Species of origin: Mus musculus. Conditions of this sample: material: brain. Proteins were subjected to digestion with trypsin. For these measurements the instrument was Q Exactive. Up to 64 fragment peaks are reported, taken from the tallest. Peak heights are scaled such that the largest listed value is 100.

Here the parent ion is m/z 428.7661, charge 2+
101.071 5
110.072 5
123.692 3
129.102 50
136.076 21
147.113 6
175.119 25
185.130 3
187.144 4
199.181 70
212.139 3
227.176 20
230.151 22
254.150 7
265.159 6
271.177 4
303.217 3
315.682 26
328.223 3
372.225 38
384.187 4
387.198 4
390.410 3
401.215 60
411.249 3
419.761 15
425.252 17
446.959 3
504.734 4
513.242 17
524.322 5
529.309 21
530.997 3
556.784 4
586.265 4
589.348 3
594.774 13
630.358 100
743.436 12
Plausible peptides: {"LLTPERK": "95%"}
Modifications: none
Molecular formula: C38H69N11O11
Calculated mass: 855.5178 Da
Precursor error: -0.2 ppm
Matched intensity: 60%
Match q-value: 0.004
Source protein: Heat shock 70 kDa protein 12A (Hspa12a, Q8K0U4)
Protein's organism: Mus musculus
Peptide ends: one end was not made by the enzyme
Labelled peaks:
ion	m/z
y1-H2O	129.102
y1	147.113
a2	199.181
b2	227.176
y4(2+)	265.159
y2	303.217
y5(2+)	315.682
b3	328.223
y6(2+)	372.225
precursor-H2O(2+)	419.761
y4	529.309
y5	630.358
y6	743.436